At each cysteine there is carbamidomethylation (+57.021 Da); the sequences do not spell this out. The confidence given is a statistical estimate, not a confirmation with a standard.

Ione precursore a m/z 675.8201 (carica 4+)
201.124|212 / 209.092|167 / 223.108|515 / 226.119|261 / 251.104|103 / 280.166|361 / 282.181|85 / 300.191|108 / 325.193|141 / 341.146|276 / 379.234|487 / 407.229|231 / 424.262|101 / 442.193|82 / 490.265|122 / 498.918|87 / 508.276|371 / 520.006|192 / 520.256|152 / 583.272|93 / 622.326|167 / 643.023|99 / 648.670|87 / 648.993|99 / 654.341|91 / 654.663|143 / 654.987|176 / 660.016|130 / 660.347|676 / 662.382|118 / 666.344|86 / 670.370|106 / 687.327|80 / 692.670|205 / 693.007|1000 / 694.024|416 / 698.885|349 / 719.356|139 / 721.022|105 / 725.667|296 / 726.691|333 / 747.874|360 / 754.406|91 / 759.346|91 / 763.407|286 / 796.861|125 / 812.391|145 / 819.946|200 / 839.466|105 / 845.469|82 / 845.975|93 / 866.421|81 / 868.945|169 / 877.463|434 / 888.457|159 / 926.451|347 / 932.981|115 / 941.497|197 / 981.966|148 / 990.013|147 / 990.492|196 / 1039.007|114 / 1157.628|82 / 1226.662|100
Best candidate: EPVVTPQDLEGPGR(+6)AES(ph)K(+4)ES(ph)VGSR(+6) - very likely, 90%
Modifications: a heavy SILAC label on R14, phosphorylation on S17, a SILAC label on K18, phosphorylation on S20 and a heavy SILAC label on R24
Theoretical neutral mass: 2699.2545 Da
Share of listed intensity explained: 30%
Protein: Microtubule-associated protein 1S (MAP1S, Q66K74)
Position in protein: 456-479
Measured neutral mass: 2699.251 Da
Stretches of unproven order: E1-V4, P6-D8, L9-E10, G11-S20, G22-R24
Annotation: 325.193 is y3 | 424.262 is y4 | 796.861 is y14^2+ | 725.667 is y19^3+ | 759.346 is y20^3+ | 866.421 is b8 | 622.326 is y6-H3PO4 | 719.356 is y13-H3PO4^2+ | 747.874 is y14-H3PO4^2+ | 812.391 is y15-H3PO4^2+ | 868.945 is y16-H3PO4^2+ | 926.451 is y17-H3PO4^2+ | 990.492 is y18-H3PO4^2+ | 1039.007 is y19-H3PO4^2+ | 209.092 is b2-H2O | 407.229 is b4-H2O | 508.276 is b5-H2O | 282.181 is internal-VVT-H2O | 300.191 is internal-VVT | 341.146 is internal-PQD | 442.193 is internal-TPQD | 583.272 is internal-PQDLE

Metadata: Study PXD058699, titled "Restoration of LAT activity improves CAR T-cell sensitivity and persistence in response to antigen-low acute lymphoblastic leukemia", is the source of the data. The sample was prepared from Homo sapiens. The sample: strain: Jurkat (CD22BBz CAR clone) co-incubated with NALM6; material: cells; time: 15 min co-incubation; extract: phosphopeptides (TiO2 and Fe-NTA enrichment); fraction: high pH fraction 5. Digestion of the proteins employed trypsin. The spectra come from Q Exactive HF-X, and fragmentation was by HCD.